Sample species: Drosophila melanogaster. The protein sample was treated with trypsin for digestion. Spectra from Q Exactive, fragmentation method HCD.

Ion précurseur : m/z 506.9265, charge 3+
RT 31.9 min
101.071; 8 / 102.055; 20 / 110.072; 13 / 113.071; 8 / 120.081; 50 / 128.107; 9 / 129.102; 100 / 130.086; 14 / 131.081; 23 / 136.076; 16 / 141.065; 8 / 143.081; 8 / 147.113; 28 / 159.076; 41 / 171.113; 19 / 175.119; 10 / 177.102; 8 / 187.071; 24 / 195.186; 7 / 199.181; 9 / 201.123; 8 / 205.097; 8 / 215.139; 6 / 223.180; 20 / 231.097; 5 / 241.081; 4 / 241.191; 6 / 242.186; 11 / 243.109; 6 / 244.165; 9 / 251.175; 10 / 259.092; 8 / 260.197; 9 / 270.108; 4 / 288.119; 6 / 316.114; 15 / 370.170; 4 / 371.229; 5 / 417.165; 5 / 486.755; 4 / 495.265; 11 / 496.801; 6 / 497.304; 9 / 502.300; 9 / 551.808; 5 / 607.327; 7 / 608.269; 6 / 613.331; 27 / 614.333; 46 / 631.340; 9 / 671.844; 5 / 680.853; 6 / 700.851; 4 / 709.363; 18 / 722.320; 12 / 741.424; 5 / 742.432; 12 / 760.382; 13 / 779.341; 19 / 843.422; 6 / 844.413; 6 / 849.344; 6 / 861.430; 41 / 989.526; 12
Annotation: [(129.102, "y1-H2O"), (159.076, "b2"), (861.430, "y7"), (147.113, "y1"), (613.331, "y5-H2O"), (131.081, "a2"), (102.055, "Imm-E"), (709.363, "y12(2+)"), (316.114, "int. GEE"), (130.086, "y1-NH3"), (760.382, "y6"), (989.526, "y8"), (242.186, "y2-H2O"), (495.265, "y8(2+)"), (260.197, "y2"), (631.340, "y5"), (502.300, "y4"), (101.071, "Imm-Q"), (141.065, "b2-H2O"), (607.327, "y10-H2O(2+)"), (288.119, "b3"), (843.422, "y7-H2O"), (680.853, "y11(2+)"), (551.808, "y9(2+)"), (671.844, "y11-H2O(2+)"), (371.229, "y3-NH3"), (417.165, "b4"), (486.755, "y8-NH3(2+)"), (270.108, "b3-H2O"), (700.851, "y12-NH3(2+)")]
Plausible peptides:
#1 TGEELKTEENQLK, probability 0.99
PTMs: none; Elemental formula: C63H107N17O26; Calculated mass: 1517.7573 Da; Explained intensity: 54%; Bonds covered: 11 of 12; Source protein: Apoptosis inhibitor 5 homolog (cass, Q9V431); Protein positions: 403-415; Protein's organism: Drosophila melanogaster; Precursor neutral mass: 1517.758 Da; Residues whose order the peaks leave open: N10-Q11